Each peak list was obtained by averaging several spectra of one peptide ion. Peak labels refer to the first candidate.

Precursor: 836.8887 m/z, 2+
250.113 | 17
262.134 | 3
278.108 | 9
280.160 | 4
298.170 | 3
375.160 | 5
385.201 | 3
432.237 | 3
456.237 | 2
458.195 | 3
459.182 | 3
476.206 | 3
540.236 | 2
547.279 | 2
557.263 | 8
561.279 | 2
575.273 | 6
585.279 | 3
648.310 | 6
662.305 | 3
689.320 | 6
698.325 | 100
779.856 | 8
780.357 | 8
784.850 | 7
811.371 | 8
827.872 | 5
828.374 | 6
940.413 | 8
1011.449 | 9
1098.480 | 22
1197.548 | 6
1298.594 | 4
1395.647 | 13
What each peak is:
y2 +DK	262.13
y4 +AV	432.24
y5 +E	561.28
y6 +S	648.31
y7 +Y	811.37
y8 +E	940.41
y9 +A	1011.45
y10 +S	1098.48
y11 +V	1197.55
y12 +T	1298.59
y13 +P	1395.65
y13^2+	698.33
y14^2+ +Y	779.86
b2 +NY	278.11
b3 +P	375.16
b4 +T	476.21
b5 +V	575.27
b6 +S	662.31
y13-H2O^2+	689.32
b4-H2O	458.20
b4-NH3	459.18
b5-H2O	557.26
a2	250.11
a5	547.28
precursor-H2O^2+	827.87
internal PTV-H2O	280.16
internal PTV	298.17
internal PTVS	385.20
internal PTVSA	456.24
internal PTVSAE	585.28
y14^2+ 13C	780.36
precursor-H2O^2+ 13C	828.37
Match: NYPTVSAEYSEAVDK, 0.99
Formula: C73H109N17O28
Monoisotopic mass: 1671.7628 Da
Intensity explained: 97%
Bond coverage: 12 of 14
Order not fixed by the main ion series: A12-V13, D14-K15

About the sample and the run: Material from Zea mays was analysed. The data were collected using CID fragmentation.